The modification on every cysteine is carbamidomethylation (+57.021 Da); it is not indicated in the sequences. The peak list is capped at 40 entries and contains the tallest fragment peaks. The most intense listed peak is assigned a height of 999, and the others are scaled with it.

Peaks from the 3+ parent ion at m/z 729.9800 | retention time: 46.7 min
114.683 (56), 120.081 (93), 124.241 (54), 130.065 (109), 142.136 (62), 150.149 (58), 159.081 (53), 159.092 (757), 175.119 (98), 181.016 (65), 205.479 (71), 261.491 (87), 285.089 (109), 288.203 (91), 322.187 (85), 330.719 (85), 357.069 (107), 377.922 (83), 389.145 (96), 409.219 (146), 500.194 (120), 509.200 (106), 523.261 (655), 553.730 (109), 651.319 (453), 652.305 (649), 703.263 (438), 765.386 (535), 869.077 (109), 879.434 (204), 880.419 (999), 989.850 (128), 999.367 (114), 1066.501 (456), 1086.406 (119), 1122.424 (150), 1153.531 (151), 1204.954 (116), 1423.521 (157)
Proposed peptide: YDHSEATGSSSWDIQ(deam)NSFR - 95%
PTMs: deamidation on Q15
Formula: C93H130N26O36
Precursor error: +1.9 ppm
Intensity explained: 68%
Backbone bonds with an ion: 10 of 18
Protein's organism: Homo sapiens
Order taken from the database: Y1-A6, T7-S10
Identified fragments: 120.081 immonium F, 159.092 immonium W, 175.119 y1, 322.187 y2, 389.145 int SWD, 409.219 y3, 509.200 b10-H2O++, 523.261 y4, 652.305 y5, 703.263 b6, 765.386 y6, 880.419 y7, 1066.501 y8, 1122.424 b11, 1153.531 y9, 1423.521 b13

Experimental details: This sample is of Homo sapiens origin. Peptides were produced with trypsin as the protease. The fragments were produced by HCD.